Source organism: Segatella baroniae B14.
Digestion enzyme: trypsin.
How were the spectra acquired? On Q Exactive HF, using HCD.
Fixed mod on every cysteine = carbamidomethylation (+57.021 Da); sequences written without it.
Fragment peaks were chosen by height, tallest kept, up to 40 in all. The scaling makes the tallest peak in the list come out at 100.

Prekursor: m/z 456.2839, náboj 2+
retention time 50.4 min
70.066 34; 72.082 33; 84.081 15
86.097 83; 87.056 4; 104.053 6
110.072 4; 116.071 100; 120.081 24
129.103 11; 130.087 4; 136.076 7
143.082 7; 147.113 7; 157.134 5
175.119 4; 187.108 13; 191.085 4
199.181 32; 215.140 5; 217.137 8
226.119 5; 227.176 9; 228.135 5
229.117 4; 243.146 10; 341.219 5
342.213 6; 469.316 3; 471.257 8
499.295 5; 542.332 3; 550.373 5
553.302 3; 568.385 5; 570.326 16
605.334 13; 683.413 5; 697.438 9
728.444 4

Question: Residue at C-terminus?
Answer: Proline (P).

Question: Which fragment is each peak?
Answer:
ion	m/z
imm(P)	70.07
imm(V)	72.08
imm(K-NH3)	84.08
imm(L/I)	86.10
imm(N)	87.06
y1	116.07
a2	199.18
y2	215.14
b2	227.18
int. IN	228.14
int. VE	229.12
int. NK	243.15
b3	341.22
int. NKV	342.21
b4	469.32
int. NKVE	471.26
b5-H2O	550.37
b5	568.39

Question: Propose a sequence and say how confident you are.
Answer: {"IINKVEVP": 0.90}

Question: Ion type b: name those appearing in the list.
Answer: b2, b3, b4 and b5.

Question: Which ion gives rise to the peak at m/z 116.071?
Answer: The annotation at m/z 116.071 is y1, which stands for the last residue (P), charge 1+.

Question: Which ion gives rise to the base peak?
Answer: m/z 116.071, ion y1, the last residue (P), charge 1+.

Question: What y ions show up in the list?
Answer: y1 and y2.